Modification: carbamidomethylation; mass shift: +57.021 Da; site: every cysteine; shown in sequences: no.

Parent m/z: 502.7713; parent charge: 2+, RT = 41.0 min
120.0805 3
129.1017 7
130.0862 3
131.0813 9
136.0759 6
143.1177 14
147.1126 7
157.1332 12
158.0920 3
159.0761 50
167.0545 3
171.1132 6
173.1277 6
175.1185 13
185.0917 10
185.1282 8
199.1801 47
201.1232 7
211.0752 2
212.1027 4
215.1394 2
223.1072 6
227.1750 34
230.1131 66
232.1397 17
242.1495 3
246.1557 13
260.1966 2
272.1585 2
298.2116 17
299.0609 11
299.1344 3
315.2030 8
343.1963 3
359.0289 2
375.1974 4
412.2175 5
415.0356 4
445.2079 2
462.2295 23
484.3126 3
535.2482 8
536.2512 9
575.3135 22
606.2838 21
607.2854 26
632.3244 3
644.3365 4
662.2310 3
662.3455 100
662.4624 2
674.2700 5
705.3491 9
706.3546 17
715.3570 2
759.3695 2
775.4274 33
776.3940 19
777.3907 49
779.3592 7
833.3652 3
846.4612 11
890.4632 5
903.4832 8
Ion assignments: 175.1185 [y1 +R], 246.1557 [y2 +A], 375.1974 [y3 +E], 462.2295 [y4 +S], 575.3135 [y5 +L], 662.3455 [y6 +S], 775.4274 [y7 +I], 846.4612 [y8 +A], 903.4832 [y9 +G], 159.0761 [b2 +TG], 230.1131 [b3 +A], 343.1963 [b4 +I], 158.0920 [y1-NH3], 445.2079 [y4-NH3], 644.3365 [y6-H2O], 212.1027 [b3-H2O], 412.2175 [b5-H2O], 131.0813 [a2], 315.2030 [a4], 157.1332 [internal AI-CO], 173.1277 [internal IS-CO], 185.1282 [internal AI], 201.1232 [internal IS], 242.1495 [internal GAI], 272.1585 [internal AIS]
ID: TGAISLSEAR
Assignment confidence: 0.99
Modified residues: none; Chemical formula: C41H73N13O16; Monoisotopic mass: 1003.5298 Da; Mass error: -1.8 ppm; Organism: Marchantia polymorpha; Neutral mass: 1003.528 Da; Residues the ladder does not order: none
Probable co-eluting peptide: LLAVASTDGR (2+), giving 227.1750 [b2], 232.1397 [y2], 298.2116 [b3], 535.2482 [y5], 606.2838 [y6], 705.3491 [y7]

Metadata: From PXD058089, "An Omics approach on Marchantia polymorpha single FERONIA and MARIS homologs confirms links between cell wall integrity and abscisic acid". Sample: Marchantia polymorpha. Sample details: run type: fraction series; material: thallus with rhizoids; pooled conditions: Tak-1, Tak-2, Mpfer-1, Mpmri-1; extract: strong cation exchange fractionation; fraction: SCX fraction 6. The protein sample was treated with trypsin for digestion. Instrument used: Q Exactive Plus. Fragmentation used: HCD.